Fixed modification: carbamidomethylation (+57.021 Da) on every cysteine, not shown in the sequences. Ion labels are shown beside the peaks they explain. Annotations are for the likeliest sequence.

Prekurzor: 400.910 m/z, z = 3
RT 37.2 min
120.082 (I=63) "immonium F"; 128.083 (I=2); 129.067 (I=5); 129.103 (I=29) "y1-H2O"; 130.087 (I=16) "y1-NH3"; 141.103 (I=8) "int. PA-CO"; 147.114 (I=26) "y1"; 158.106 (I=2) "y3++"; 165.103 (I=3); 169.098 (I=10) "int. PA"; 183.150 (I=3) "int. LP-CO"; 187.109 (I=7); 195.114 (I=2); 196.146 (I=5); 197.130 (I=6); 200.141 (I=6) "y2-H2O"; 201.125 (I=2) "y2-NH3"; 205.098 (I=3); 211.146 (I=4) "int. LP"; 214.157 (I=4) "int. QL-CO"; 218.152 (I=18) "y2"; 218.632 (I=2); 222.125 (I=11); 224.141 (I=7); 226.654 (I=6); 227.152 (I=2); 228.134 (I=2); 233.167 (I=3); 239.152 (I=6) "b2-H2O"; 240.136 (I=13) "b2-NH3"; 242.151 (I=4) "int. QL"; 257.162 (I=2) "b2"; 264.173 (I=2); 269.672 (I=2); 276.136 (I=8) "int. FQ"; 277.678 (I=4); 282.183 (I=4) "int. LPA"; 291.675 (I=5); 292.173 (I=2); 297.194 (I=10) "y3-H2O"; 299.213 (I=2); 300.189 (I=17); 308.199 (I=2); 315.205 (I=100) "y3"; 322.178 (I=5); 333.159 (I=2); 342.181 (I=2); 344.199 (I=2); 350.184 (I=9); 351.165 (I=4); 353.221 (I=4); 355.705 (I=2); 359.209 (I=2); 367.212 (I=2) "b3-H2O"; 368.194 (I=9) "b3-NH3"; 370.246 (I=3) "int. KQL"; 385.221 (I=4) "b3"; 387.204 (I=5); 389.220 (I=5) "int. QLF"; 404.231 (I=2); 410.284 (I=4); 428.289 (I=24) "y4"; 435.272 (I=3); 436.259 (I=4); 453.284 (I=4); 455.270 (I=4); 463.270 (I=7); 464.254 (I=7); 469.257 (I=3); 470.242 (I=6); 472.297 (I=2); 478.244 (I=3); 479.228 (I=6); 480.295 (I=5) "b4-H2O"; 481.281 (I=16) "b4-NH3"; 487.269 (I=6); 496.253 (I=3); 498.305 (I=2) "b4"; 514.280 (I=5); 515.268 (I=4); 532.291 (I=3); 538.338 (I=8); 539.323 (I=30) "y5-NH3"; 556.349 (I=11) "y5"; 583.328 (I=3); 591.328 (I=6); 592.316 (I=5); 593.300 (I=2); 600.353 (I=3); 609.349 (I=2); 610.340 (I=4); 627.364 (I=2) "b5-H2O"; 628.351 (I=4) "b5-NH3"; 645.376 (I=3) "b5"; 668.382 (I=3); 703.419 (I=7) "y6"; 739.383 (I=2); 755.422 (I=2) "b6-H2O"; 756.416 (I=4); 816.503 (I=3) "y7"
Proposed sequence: QKQLFQLPAK
Confidence: near certain
Close rivals: none found
Modifications: none
Chemical formula: C56H93N15O14
Monoisotopic mass: 1199.7026 Da
Intensity explained: 65%
Backbone bonds with an ion: 8 of 9
Protein match: Mortality factor 4-like protein 2 (MORF4L2, Q15014)
Species: Homo sapiens

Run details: Source species: Homo sapiens. The digestion used trypsin. Fragmentation was carried out by HCD.